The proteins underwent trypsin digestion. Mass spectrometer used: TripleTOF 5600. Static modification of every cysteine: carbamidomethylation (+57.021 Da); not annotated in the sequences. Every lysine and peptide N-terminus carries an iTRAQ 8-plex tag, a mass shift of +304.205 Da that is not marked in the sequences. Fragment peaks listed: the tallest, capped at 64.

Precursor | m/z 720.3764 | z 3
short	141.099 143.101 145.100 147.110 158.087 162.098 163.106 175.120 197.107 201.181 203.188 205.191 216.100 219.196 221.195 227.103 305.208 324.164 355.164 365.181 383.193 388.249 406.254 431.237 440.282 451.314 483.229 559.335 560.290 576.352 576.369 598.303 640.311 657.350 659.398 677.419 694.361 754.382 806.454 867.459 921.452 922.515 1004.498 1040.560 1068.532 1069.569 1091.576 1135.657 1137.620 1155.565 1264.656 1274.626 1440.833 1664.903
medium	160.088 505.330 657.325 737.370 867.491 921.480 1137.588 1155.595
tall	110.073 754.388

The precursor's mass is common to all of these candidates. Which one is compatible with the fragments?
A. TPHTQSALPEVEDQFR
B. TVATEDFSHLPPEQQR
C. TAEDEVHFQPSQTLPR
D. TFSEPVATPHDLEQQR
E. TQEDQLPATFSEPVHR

B, TVATEDFSHLPPEQQR. Matched b and y fragment ions: 2 for A, 14 for B, 2 for C, 4 for D and 2 for E.

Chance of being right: 99%
Peak identities:
110.073,Imm-H
921.480,b6
505.330,b2
737.370,y6-NH3
1155.595,b8
1137.588,b8-H2O
657.325,y5
806.454,b5
175.120,y1
431.237,y3
406.254,b1
576.369,b3
694.361,b10-H2O^2
867.459,y7
1274.626,b9-H2O
1091.576,y9
659.398,b4-H2O
1068.532,b7
754.382,y6
677.419,b4
640.311,y5-NH3
1040.560,a7